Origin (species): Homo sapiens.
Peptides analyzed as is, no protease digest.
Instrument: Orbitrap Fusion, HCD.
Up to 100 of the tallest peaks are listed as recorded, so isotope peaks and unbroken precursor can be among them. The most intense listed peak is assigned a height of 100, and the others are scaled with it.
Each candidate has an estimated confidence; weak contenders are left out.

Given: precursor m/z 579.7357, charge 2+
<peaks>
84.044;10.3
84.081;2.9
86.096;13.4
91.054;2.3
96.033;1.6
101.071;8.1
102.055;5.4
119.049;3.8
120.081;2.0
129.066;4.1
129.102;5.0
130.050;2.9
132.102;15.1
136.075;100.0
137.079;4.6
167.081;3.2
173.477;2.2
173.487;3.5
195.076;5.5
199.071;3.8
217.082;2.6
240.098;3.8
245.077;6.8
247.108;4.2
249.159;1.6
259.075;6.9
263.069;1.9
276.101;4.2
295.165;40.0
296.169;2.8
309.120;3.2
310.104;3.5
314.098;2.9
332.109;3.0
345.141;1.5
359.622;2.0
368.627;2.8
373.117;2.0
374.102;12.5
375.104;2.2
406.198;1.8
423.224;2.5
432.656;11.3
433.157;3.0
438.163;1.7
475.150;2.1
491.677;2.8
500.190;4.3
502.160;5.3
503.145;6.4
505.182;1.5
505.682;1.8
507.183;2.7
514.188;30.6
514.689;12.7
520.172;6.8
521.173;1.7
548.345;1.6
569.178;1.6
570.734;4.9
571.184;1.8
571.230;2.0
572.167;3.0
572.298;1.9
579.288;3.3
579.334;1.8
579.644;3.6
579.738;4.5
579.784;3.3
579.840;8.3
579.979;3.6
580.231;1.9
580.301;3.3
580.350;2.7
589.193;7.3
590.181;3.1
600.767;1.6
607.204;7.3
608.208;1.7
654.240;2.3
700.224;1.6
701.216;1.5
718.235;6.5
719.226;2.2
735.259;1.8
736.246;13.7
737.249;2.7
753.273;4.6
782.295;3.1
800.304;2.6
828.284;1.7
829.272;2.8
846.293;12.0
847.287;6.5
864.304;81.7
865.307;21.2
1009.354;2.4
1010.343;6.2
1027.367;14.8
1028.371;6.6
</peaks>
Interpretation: QM(+15.99)DESEQYL (99%)
Modifications: oxidation on M2
Formula: C47H71N11O21S
Calculated monoisotopic mass: 1157.4547 Da
Mass error: +1.9 ppm
Protein match: Kinesin-associated protein 3 (KIFAP3, Q92845)
Organism: Homo sapiens
Precursor neutral mass: 1157.457 Da
Stretches of unproven order: Q1-M2, D3-E4
Ion assignments: Imm-Y at 136.08, b7 at 864.30, y2 at 295.17, b7 isotope at 865.31, y1 at 132.10, b8 at 1027.37, b6 at 736.25, Imm-L/I at 86.10, b3-NH3 at 374.10, b7-H2O at 846.29, Imm-E-H2O at 84.04, a1 at 101.07, b5-H2O at 589.19, b5 at 607.20, b2-NH3 at 259.08, int. DE at 245.08, b4 at 520.17, b8 isotope at 1028.37, b6-H2O at 718.24, b4-NH3 at 503.15, b8-NH3 at 1010.34, Imm-E at 102.06, b4-H2O at 502.16, parent-H2O 2+ at 570.73, Imm-Y isotope at 137.08, parent 2+ at 579.74, b2 at 276.10, int. ES-H2O at 199.07, b5-NH3 at 590.18, int. DES at 332.11, int. DES-H2O at 314.10, y2 isotope at 296.17, b6 isotope at 737.25, b7-CH4SO at 800.30, int. ES at 217.08, y3 at 423.22, b8-H2O at 1009.35, b3-NH3 isotope at 375.10, b6-NH3 at 719.23, b3-H2O at 373.12, int. M(+15.99)D at 263.07, y3-NH3 at 406.20, b5 isotope at 608.21, b4 isotope at 521.17, int. SEQ at 345.14